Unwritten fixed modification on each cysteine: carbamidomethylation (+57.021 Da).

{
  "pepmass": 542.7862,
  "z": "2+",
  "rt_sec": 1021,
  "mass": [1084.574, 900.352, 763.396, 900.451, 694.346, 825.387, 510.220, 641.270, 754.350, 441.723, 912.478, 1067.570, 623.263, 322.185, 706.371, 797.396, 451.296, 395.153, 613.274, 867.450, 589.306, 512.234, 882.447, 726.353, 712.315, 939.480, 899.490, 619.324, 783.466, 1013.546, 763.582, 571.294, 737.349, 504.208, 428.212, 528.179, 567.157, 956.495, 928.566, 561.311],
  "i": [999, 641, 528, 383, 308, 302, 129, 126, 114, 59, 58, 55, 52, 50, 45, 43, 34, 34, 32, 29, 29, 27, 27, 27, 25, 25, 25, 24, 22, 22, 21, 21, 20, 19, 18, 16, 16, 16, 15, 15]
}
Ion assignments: y6 (706.371), y7 (763.396), y8 (900.451), y9 (1013.546), b3 (322.185), b7 (694.346), b8 (825.387), y8-H2O (882.447), y8-H2O 2+ (441.723), b6-H2O (561.311), a8 (797.396), prec (1084.574)
Leading candidate: AIHGSIDMLK
How sure: 99%
Formula: C47H81N13O14S | Calculated monoisotopic mass: 1083.5747 Da | Precursor mass error: -15.5 ppm | Backbone bonds with an ion: 6 of 9 | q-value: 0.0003 | Organism: Periconia digitata

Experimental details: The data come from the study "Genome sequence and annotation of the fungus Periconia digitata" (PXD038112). The sample comes from Periconia digitata. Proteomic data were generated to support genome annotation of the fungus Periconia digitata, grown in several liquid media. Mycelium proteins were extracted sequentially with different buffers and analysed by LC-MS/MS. Sample conditions: strain: Y3 (CNCM I-4278); material: mycelium. Protein digestion was performed with trypsin. Data acquired on timsTOF Pro.